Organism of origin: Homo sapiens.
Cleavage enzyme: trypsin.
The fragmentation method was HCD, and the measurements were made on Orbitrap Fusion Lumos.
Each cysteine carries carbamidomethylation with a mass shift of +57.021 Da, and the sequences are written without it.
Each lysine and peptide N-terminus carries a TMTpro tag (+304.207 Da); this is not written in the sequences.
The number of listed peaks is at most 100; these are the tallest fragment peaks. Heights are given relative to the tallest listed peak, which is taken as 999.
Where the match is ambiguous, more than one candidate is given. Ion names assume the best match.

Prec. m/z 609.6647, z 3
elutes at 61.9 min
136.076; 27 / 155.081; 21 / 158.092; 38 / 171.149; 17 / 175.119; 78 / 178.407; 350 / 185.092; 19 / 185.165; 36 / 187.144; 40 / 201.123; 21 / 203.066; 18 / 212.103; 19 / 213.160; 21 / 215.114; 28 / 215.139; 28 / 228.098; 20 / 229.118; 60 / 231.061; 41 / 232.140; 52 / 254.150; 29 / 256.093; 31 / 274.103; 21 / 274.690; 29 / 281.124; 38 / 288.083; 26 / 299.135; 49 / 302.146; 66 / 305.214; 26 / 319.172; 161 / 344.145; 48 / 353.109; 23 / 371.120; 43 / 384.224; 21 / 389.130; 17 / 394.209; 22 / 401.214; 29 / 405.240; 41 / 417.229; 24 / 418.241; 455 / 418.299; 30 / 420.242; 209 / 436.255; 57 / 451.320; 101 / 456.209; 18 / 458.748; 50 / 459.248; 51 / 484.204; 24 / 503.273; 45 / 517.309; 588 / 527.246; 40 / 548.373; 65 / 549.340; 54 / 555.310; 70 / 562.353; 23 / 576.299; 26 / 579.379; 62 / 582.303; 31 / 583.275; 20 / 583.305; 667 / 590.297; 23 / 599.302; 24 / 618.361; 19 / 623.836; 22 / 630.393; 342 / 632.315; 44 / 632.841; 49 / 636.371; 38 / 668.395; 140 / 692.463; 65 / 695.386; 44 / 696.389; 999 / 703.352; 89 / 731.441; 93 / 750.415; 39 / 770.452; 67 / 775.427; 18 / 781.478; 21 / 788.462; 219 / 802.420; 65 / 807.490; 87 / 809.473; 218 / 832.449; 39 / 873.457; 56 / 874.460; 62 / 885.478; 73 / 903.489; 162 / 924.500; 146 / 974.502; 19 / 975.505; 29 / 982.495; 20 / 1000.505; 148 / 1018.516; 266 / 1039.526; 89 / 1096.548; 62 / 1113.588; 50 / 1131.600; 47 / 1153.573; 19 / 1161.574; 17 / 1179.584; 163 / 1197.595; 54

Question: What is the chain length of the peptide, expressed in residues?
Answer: 14 residues long.

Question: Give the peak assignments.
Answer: 175.119 y1; 232.140 y2; 319.172 y3; 418.241 y4; 517.309 y5; 630.393 y6; 731.441 y7; 788.462 y8; 903.489 y9; 1018.516 y10; 1131.600 y11; 420.242 b1; 583.305 b2; 696.389 b3; 809.473 b4; 924.500 b5; 1039.526 b6; 1096.548 b7; 1197.595 b8; 158.092 y1-NH3; 215.114 y2-NH3; 302.146 y3-NH3; 401.214 y4-NH3; 770.452 y8-H2O; 885.478 y9-H2O; 1000.505 y10-H2O; 1113.588 y11-H2O; 1179.584 b8-H2O; 555.310 a2; 668.395 a3; 781.478 a4; 185.165 LV-CO internal; 187.144 TL-CO internal; 201.123 LD-CO internal; 203.066 DD-CO internal; 213.160 LV internal; 215.139 TL internal; 229.118 LD internal; 231.061 DD internal; 256.093 DGT-H2O internal; 274.103 DGT internal; 288.083 DDG internal; 344.145 LDD internal; 389.130 DDGT internal; 136.076 imm Y; 305.214 whole tag

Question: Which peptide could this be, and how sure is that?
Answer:
1. DYLLDDGTLVVSGR 99%

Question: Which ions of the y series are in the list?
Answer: y1, y2, y3, y4, y5, y6, y7, y8, y9, y10 and y11.

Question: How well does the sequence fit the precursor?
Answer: Theoretical m/z = 609.6655, thus error = -1.3 ppm.

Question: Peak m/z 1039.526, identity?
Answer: The ion observed at m/z 1039.526 is b6. It represents the first 6 residues (DYLLDD), charge 1+.